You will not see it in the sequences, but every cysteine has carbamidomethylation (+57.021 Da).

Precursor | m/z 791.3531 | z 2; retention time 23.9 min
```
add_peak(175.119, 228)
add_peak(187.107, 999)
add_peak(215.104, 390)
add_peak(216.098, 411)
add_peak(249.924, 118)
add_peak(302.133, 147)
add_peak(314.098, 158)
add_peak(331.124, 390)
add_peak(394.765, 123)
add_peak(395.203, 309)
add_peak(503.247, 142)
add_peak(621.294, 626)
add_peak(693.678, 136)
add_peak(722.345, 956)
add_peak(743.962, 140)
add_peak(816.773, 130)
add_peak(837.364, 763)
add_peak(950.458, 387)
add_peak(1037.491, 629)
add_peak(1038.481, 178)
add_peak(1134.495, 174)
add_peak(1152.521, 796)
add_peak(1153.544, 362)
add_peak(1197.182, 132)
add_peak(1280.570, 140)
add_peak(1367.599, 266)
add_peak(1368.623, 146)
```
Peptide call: DVSQDSLDTPEGYR [firm, 99%]
Modified residues: none | Theoretical neutral mass: 1580.6954 Da | Share of listed intensity explained: 81% | Bonds covered: 10 of 13 | Measured neutral mass: 1580.692 Da
Peak annotations:
y1	175.119
a2	187.107
b2	215.104
internal SQ	216.098
b3	302.133
internal SQD	331.124
y3	395.203
y5	621.294
y6	722.345
y7	837.364
y8	950.458
y9	1037.491
y10-H2O	1134.495
y10	1152.521
y11	1280.570
y12	1367.599

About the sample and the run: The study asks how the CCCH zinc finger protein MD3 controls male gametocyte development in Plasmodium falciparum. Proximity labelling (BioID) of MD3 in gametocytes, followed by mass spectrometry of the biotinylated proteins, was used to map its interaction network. Recorded for this sample: organism: Plasmodium falciparum. The peptides come from proteins digested with trypsin. These are HCD spectra.